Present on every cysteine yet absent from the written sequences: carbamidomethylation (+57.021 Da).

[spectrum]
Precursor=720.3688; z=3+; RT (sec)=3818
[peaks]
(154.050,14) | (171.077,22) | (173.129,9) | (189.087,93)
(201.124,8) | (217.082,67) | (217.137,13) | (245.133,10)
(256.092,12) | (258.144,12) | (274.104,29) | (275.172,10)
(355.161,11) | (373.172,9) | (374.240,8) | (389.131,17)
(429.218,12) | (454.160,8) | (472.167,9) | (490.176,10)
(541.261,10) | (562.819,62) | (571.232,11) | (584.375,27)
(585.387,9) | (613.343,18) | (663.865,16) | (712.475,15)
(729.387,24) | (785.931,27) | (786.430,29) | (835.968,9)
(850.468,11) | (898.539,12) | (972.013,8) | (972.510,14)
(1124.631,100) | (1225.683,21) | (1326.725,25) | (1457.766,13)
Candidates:
- SEGDTVLMTTPEADKPIVQK 0.99
Elemental formula: C92H155N23O34S | Matched intensity: 89% | Cleavages seen: 14 of 19 | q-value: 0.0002 | Taxon: Ramazzottius varieornatus | Precursor neutral mass: 2158.085 Da | Residues whose order the peaks leave open: S1-E2, P11-E12, A13-D14, P16-I17, Q19-K20
Assignments: 275.172 -> y2, 374.240 -> y3, 584.375 -> y5, 712.475 -> y6, 898.539 -> y8, 1124.631 -> y10, 562.819 -> y10 2+, 1225.683 -> y11, 613.343 -> y11 2+, 1326.725 -> y12, 663.865 -> y12 2+, 1457.766 -> y13, 729.387 -> y13 2+, 785.931 -> y14 2+, 972.013 -> y18 2+, 217.082 -> b2, 274.104 -> b3, 389.131 -> b4, 490.176 -> b5, 258.144 -> y2-NH3, 256.092 -> b3-H2O, 472.167 -> b5-H2O, 571.232 -> b6-H2O, 189.087 -> a2, 173.129 -> int(TV-CO), 201.124 -> int(TV), 217.137 -> int(LM-CO), 245.133 -> int(LM), 373.172 -> int(GDTV), 541.261 -> int(PEADK), 786.430 -> y14 2+ isotope, 972.510 -> y18 2+ isotope

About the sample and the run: Species listed for the study: Ramazzottius varieornatus and Hypsibius exemplaris. The sample: material: storage cells; treatment: starved 48 h. Protein cleavage by trypsin. Mass spectrometer Orbitrap Exploris 480, fragmentation HCD.